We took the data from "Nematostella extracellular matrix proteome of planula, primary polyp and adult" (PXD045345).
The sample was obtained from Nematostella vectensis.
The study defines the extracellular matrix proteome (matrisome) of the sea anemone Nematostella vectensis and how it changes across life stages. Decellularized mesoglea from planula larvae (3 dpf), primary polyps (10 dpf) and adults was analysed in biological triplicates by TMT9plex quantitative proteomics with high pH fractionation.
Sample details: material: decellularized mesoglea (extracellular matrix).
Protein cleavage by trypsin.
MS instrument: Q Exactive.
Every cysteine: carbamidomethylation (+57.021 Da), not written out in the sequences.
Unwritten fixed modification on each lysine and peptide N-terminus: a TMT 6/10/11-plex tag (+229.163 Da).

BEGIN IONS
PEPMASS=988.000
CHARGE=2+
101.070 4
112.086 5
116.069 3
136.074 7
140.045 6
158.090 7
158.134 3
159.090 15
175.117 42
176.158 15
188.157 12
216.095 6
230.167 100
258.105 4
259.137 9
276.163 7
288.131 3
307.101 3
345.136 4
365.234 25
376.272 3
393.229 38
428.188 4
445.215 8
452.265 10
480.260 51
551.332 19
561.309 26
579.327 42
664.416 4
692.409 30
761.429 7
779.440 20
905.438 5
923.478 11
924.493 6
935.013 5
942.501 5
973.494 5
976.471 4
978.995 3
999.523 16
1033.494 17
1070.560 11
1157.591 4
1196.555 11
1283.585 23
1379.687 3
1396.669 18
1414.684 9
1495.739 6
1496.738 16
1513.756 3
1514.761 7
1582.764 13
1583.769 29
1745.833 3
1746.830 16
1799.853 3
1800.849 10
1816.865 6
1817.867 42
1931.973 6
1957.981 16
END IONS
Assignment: YSVLSYGASQEVWTR
Reliability: high
Monoisotopic mass: 1974.0050 Da | Intensity explained: 76% | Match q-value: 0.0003 | Source protein: VWFA domain-containing protein (NEMVEDRAFT_v1g207953, A7S7E3) | Residues the ladder does not order: Q10-E11
Fragment ions: 101.070 -> Imm-Q; 112.086 -> Imm-R-NH3; 136.074 -> Imm-Y; 158.090 -> y1-NH3; 159.090 -> Imm-W; 175.117 -> y1; 216.095 -> int SQ; 230.167 -> intact tag; 258.105 -> int QE; 259.137 -> y2-NH3; 276.163 -> y2; 288.131 -> int WT; 345.136 -> int SQE; 365.234 -> a1; 393.229 -> b1; 445.215 -> y3-NH3; 452.265 -> a2; 480.260 -> b2; 551.332 -> a3; 561.309 -> y4; 579.327 -> b3; 664.416 -> a4; 692.409 -> b4; 761.429 -> b5-H2O; 779.440 -> b5; 905.438 -> y7; 924.493 -> b6-H2O; 942.501 -> b6; 976.471 -> y8; 978.995 -> prec-H2O 2+; 999.523 -> b7; 1033.494 -> y9; 1070.560 -> b8; 1157.591 -> b9; 1196.555 -> y10; 1283.585 -> y11; 1396.669 -> y12; 1414.684 -> b11; 1495.739 -> y13; 1496.738 -> b12-NH3; 1513.756 -> b12; 1582.764 -> y14